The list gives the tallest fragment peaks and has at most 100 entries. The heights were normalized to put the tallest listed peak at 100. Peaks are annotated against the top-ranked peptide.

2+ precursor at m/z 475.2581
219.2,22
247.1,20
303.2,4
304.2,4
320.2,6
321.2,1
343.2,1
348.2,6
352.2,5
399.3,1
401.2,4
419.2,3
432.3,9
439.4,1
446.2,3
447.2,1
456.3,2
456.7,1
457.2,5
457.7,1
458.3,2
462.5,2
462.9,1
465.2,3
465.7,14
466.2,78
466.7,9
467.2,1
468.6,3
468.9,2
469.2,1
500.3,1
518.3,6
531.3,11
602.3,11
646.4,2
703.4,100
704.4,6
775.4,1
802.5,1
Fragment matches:
- 304.2: y2 +ER
- 432.3: y3 +Q
- 531.3: y4 +V
- 602.3: y5 +A
- 703.4: y6 +T
- 352.2: y6²⁺
- 247.1: b2 +FV
- 348.2: b3 +T
- 419.2: b4 +A
- 518.3: b5 +V
- 646.4: b6 +Q
- 775.4: b7 +E
- 401.2: b4-H2O
- 219.2: a2
- 320.2: a3
- 466.2: precursor-H2O²⁺
- 704.4: y6+i
Peptide: FVTAVQER 0.99
Calculated mass: 948.5029 Da
Error: -1.3 ppm
Matched intensity: 83%
Bond coverage: 6 of 7
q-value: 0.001
Neutral mass: 948.502 Da

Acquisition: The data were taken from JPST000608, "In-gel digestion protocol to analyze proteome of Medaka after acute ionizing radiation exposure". Cleavage enzyme: trypsin. Fragment tolerance: 0.5 m/z.